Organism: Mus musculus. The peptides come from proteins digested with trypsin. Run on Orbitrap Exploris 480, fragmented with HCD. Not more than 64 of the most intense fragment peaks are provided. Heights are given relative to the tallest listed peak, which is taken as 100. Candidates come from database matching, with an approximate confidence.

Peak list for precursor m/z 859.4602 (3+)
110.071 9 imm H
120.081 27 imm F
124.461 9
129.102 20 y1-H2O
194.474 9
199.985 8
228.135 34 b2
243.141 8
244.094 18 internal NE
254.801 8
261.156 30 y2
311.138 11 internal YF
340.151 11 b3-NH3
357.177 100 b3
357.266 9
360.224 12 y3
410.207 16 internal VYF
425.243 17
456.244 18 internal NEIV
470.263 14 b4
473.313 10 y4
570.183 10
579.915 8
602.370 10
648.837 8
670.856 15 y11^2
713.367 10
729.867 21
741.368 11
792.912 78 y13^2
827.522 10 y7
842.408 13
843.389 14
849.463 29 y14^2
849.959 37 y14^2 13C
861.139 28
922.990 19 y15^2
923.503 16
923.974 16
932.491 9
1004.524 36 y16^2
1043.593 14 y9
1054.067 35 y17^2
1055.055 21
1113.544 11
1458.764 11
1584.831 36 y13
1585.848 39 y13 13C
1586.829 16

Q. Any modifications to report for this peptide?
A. Yes: carbamidomethylation on C11.

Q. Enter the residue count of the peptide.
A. It has 21 residues.

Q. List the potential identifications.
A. INEIVYFLPFC(cam)HSELIQLVNK [confident, 99%]

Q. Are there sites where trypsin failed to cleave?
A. No missed cleavages.

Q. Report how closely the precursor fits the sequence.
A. The theoretical value, m/z 859.4576, yields a relative error of +3.1 ppm.